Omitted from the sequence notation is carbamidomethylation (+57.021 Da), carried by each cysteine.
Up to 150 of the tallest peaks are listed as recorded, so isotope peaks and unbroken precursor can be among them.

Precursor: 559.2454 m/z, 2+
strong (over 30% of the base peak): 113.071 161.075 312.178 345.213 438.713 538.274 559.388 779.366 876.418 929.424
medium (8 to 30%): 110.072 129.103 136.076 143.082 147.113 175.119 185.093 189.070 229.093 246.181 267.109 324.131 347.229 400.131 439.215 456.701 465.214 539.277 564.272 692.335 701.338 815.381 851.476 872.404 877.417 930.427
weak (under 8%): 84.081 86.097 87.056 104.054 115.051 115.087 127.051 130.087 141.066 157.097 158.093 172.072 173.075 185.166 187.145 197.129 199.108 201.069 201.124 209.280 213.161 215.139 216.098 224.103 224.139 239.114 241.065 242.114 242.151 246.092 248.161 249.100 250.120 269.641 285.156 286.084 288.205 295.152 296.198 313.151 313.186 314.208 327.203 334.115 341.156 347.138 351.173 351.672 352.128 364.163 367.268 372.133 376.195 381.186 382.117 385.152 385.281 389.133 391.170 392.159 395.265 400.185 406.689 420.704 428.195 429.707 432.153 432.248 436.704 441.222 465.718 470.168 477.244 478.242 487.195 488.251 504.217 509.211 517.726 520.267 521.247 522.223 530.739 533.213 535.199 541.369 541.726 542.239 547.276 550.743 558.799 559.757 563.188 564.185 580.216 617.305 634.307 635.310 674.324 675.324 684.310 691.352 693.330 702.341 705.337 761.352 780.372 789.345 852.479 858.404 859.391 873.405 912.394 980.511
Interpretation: GMGGNYPEHR (99%)
Modifications: none | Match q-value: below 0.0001 | Residues whose order the peaks leave open: none
Annotation: 87.056 immonium N | 104.054 immonium M | 110.072 immonium H | 136.076 immonium Y | 158.093 y1-NH3 | 161.075 a2 | 175.119 y1 | 189.070 b2 | 229.093 int GGN | 246.092 b3 | 295.152 y2-NH3 | 312.178 y2 | 351.173 y5++ | 351.672 y5++ 13C | 364.163 int PEH | 392.159 int GGNY | 400.131 b5-NH3 | 428.195 y7-NH3++ | 436.704 y7++ | 441.222 y3 | 456.701 y8-NH3++ | 465.214 y8++ | 465.718 y8++ 13C | 520.267 y4-H2O | 521.247 y4-NH3 | 522.223 y9-NH3++ | 530.739 y9++ | 538.274 y4 | 539.277 y4 13C | 563.188 b6-NH3 | 580.216 b6 | 684.310 y5-NH3 | 701.338 y5 | 702.341 y5 13C | 815.381 y6 | 872.404 y7 | 873.405 y7 13C | 912.394 y8-NH3 | 929.424 y8 | 930.427 y8 13C

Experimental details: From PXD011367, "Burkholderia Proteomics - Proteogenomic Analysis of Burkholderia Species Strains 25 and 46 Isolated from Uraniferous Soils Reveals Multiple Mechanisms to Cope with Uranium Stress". The sample is from Burkholderia sp. H5.7(2011). The sample: strain: SRS-46; genome: SAMN08567954; material: cells; treatment: untreated (no uranium); dose: 0 µM uranium; time: 1 day; medium: 4 M medium with 0.04% yeast extract. The digest was prepared with trypsin. Recorded on Q Exactive.